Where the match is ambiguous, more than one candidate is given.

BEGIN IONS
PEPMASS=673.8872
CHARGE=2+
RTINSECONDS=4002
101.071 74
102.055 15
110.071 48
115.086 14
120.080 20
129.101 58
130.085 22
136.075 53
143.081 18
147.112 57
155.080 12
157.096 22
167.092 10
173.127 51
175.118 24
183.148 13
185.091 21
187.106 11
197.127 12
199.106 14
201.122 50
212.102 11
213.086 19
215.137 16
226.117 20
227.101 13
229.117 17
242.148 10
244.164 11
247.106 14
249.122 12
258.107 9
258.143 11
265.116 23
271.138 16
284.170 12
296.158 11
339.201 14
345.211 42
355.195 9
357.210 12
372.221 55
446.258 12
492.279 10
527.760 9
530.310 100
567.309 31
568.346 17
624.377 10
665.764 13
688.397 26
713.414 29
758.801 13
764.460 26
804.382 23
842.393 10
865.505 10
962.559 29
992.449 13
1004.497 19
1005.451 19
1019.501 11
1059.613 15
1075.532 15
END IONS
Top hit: SLSPPTPVPVPQK
Certainty: 0.99
Chemical formula: C62H103N15O18; Mass error: -0.5 ppm; Source protein: Probable serine/threonine-protein kinase kinX (zgc:66433, A0A671Y4C1); Protein positions: 1270-1282; Order not fixed by the main ion series: S1-L2, P7-V8, P9-V10, P11-Q12
Marked peaks: Imm-Q at 101.071; y1-18 at 129.101; y1-17 at 130.085; y1 at 147.112; a2 at 173.127; b2 at 201.122; y2-17 at 258.143; PPT internal at 296.158; y3-17 at 355.195; y3 at 372.221; PPTPV internal at 492.279; y10(2+) at 530.310; y5 at 568.346; y7 at 764.460; y8 at 865.505; y9 at 962.559; y10 at 1059.613

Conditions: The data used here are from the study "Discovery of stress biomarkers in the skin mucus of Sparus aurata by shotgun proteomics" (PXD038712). Sample origin: Sparus aurata. The sample was digested using trypsin. The mass spectrometer used for acquisition was Q Exactive.